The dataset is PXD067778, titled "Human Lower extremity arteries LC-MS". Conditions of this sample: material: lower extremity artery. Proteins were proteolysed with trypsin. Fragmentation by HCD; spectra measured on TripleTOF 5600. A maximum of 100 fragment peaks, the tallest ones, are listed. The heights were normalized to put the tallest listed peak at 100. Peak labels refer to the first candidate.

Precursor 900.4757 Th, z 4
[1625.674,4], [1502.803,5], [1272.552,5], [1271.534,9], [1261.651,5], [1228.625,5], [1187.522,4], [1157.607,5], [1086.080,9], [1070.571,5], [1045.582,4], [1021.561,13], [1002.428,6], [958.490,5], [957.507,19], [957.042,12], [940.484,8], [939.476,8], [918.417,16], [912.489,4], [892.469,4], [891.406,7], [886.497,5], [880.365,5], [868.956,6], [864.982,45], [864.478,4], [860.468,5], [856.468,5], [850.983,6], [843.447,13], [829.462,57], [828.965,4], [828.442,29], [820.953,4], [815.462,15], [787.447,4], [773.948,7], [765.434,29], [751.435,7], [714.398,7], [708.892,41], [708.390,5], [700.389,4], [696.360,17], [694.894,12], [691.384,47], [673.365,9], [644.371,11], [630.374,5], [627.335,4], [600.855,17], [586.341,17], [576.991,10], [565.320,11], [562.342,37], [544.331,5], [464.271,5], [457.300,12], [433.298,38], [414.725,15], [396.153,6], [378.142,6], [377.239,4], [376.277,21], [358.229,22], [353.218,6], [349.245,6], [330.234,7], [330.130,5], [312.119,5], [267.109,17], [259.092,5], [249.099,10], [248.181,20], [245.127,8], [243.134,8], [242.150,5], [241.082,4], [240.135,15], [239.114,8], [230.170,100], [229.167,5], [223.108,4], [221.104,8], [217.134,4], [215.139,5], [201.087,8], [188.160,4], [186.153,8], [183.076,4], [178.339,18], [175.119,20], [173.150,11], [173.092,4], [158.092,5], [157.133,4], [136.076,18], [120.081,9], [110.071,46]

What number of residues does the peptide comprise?
The peptide has 26 residues.

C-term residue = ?
Lysine (K)

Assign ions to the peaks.
376.28 y1+, 433.30 y2+, 562.34 y3+, 691.38 y4+, 828.44 y5+, 414.73 y5++, 1070.57 y7+, 1157.61 y8+, 358.23 b1+, 457.30 b2+, 586.34 b3+, 714.40 b4+, 843.45 b5+, 600.86 b6++, 644.37 b7++, 708.89 b8++, 765.43 b9++, 829.46 b10++, 864.98 b11++, 957.04 b13++, 1021.56 b14++, 1086.08 b15++, 544.33 y3-H2O+, 939.48 y6-H2O+, 820.95 b10-NH3++, 856.47 b11-NH3++, 330.23 a1+, 173.09 internal-EA-CO, 183.08 internal-EA-H2O, 201.09 internal-EA, 215.14 internal-EL-CO, 239.11 internal-EH-CO, 241.08 internal-EE-H2O, 242.15 internal-LQ, 243.13 internal-EL, 249.10 internal-EH-H2O, 259.09 internal-EE, 267.11 internal-EH, 312.12 internal-EEA-H2O, 330.13 internal-EEA, 378.14 internal-EHE-H2O, 396.15 internal-EHE, 110.07 imm H, 230.17 cleaved tag, 940.48 y6-H2O+ M+1

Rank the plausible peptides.
[TMT6plex]-QVEQEK[TMT6plex]SELQAALEEAEASLEHEEGK[TMT6plex]
Estimated confidence: 0.99

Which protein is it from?
Myosin-1 (MYH1, P12882), residues 1536 to 1561.

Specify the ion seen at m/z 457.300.
mz=457.300; ion=b2+; description=the first 2 residues (QV), charge 1+